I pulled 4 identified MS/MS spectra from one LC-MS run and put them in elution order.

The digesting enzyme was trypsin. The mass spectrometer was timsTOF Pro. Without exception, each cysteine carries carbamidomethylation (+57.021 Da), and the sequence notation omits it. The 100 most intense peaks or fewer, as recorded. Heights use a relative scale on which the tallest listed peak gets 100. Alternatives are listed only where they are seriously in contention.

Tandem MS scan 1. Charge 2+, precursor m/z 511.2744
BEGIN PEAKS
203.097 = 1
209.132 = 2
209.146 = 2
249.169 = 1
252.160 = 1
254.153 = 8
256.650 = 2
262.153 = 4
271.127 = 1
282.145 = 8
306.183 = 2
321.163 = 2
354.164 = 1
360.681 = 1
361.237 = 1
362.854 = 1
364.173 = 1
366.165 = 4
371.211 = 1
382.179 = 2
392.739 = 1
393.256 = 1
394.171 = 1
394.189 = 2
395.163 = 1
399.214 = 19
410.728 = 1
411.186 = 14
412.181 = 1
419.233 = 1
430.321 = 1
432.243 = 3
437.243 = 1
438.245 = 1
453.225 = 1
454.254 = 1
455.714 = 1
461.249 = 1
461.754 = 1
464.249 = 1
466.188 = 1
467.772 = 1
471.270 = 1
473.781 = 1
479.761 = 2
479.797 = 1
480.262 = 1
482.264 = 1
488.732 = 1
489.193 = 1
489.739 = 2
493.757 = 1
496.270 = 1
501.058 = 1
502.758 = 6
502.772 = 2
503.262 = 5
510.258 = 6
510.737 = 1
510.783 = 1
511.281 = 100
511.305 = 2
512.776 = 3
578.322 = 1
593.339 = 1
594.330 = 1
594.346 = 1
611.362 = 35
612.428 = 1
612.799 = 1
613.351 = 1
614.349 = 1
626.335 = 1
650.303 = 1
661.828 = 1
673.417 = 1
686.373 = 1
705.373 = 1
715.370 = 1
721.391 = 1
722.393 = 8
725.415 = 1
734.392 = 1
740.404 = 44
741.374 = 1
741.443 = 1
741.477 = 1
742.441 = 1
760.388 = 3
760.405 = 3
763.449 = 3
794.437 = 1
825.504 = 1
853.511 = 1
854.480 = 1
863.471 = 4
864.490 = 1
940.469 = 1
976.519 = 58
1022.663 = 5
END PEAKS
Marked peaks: 254.15 -> a3; 262.15 -> y2; 282.15 -> b3; 306.18 -> y5 2+; 382.18 -> y3-NH3; 399.21 -> y3; 411.19 -> b4; 502.76 -> parent-NH3 2+; 503.26 -> parent-NH3 2+ isotope; 594.33 -> y5-NH3; 611.36 -> y5; 722.39 -> y6-H2O; 740.40 -> y6; 760.41 -> b7
Match: [-17.0265]-QVAELVHSR
Posterior probability: 0.85
Alternatives: another sequence or form (0.15)
Formula: C44H72N14O14
Calculated monoisotopic mass: 1020.5352 Da
Intensity explained: 37%
Precursor neutral mass: 1020.534 Da

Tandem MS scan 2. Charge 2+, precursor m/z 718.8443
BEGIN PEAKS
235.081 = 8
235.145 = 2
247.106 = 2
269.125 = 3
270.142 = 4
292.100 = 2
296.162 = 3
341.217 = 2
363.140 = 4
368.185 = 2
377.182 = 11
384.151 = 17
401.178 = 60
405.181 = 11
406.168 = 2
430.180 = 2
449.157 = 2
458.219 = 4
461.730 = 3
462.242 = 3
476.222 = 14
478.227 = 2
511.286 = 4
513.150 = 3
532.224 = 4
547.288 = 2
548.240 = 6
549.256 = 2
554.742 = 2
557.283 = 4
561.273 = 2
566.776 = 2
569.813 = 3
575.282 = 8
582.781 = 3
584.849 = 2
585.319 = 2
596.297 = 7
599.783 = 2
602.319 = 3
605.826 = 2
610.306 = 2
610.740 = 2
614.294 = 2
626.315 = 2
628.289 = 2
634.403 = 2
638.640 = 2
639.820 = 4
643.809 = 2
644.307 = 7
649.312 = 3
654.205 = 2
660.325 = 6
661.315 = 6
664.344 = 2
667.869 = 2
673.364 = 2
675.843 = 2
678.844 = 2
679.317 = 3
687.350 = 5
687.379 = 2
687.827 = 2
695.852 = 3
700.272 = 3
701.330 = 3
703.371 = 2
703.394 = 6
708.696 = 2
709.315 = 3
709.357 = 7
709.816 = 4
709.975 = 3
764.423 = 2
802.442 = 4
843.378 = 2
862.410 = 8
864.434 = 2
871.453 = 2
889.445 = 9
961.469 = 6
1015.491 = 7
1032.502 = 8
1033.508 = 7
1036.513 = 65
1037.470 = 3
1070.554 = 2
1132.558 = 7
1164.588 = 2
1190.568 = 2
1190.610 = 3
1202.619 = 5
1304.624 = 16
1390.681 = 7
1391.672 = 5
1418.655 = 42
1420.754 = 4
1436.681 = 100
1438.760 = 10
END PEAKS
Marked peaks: 247.11 -> y2; 269.13 -> int PGN; 292.10 -> b3; 341.22 -> int GIAV; 377.18 -> a4; 384.15 -> y4-NH3; 401.18 -> y4; 405.18 -> b4; 476.22 -> b5; 511.29 -> b6-CH4SO; 547.29 -> a6; 548.24 -> y5; 557.28 -> b6-H2O; 575.28 -> b6; 643.81 -> b13-H2O 2+; 644.31 -> b13-NH3 2+; 703.37 -> b7; 862.41 -> y8; 889.45 -> b9; 961.47 -> y9; 1015.49 -> y10-NH3; 1032.50 -> y10; 1033.51 -> y10 isotope; 1036.51 -> b10; 1190.57 -> b12; 1202.62 -> y12; 1304.62 -> b13; 1436.68 -> parent
Match: SM[+15.9949]GIAVKGEFPGNN
Posterior probability: 0.99
Formula: C61H97N17O21S
Calculated monoisotopic mass: 1435.6766 Da
Intensity explained: 59%
Precursor neutral mass: 1435.674 Da

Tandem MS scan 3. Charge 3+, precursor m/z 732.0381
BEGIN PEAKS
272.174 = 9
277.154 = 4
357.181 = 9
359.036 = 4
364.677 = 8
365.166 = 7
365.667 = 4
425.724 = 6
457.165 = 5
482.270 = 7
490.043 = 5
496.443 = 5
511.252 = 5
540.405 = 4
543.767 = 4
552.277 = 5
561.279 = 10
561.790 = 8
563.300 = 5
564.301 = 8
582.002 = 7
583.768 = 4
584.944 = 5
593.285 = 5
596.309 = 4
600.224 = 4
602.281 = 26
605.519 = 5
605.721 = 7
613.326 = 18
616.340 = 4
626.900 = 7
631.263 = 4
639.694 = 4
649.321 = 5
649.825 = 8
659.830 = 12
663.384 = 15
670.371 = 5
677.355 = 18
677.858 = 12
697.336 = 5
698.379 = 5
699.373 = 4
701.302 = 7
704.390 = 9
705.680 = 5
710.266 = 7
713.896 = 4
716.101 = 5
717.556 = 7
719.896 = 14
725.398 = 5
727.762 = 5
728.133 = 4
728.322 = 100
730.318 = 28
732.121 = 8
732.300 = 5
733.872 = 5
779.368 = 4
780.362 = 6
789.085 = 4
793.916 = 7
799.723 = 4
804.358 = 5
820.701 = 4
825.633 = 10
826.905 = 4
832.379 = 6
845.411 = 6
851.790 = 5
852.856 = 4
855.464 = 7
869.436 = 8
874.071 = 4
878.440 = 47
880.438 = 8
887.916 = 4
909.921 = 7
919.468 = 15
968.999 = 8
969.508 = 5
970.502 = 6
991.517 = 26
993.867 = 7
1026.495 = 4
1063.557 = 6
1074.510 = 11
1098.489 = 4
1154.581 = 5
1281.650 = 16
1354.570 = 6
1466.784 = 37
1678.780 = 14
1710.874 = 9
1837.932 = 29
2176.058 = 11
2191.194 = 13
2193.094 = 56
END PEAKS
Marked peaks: 272.17 -> y2; 357.18 -> b4; 613.33 -> b13 2+; 631.26 -> y5; 677.36 -> b15 2+; 677.86 -> b15 2+ isotope; 728.32 -> y6; 869.44 -> b10; 919.47 -> y18 2+; 969.00 -> y19 2+; 969.51 -> y19 2+ isotope; 1466.78 -> b16; 1837.93 -> y18
Match: AADVGADLVGKVEAGIPEDDPR
Posterior probability: 0.90
Formula: C93H152N26O35
Calculated monoisotopic mass: 2193.0913 Da
Intensity explained: 28%
Precursor neutral mass: 2193.092 Da

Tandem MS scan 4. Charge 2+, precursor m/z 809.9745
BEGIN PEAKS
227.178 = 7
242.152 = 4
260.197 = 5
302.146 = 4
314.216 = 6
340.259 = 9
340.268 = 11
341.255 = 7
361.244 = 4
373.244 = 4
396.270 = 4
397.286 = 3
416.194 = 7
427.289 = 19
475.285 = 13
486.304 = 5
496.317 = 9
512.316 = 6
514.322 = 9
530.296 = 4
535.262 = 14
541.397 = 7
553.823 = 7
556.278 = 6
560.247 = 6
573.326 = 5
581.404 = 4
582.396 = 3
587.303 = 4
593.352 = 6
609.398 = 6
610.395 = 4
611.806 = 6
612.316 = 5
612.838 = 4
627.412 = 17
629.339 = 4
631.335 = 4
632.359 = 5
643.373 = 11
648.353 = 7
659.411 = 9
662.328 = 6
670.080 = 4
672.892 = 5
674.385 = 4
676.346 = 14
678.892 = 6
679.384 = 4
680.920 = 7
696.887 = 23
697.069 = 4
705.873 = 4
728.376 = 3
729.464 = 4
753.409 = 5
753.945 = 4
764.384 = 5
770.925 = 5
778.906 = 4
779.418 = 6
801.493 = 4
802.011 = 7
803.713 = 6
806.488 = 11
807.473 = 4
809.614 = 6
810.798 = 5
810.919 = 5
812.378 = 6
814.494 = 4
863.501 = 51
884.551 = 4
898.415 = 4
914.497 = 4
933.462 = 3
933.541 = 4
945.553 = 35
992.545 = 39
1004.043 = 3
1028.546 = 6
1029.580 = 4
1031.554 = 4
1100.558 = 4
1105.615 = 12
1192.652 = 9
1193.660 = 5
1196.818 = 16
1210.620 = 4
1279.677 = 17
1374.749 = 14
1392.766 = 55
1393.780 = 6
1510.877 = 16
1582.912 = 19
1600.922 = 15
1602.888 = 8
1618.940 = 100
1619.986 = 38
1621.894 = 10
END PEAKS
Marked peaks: 227.18 -> b2; 260.20 -> y2; 340.26 -> b3; 361.24 -> y3; 427.29 -> b4; 475.29 -> y4; 496.32 -> b5-H2O; 514.32 -> b5; 609.40 -> b6-H2O; 610.40 -> b6-H2O isotope; 627.41 -> b6; 631.34 -> y12-H2O 2+; 659.41 -> y6; 696.89 -> y13 2+; 806.49 -> y7; 863.50 -> y8; 992.55 -> y9; 1105.62 -> y10; 1192.65 -> y11; 1193.66 -> y11 isotope; 1279.68 -> y12; 1374.75 -> y13-H2O; 1392.77 -> y13; 1393.78 -> y13 isotope; 1618.94 -> parent
Match: ILLSSLEGFAINTIK
Posterior probability: 0.99
Formula: C75H127N17O22
Calculated monoisotopic mass: 1617.9342 Da
Intensity explained: 48%
Precursor neutral mass: 1617.934 Da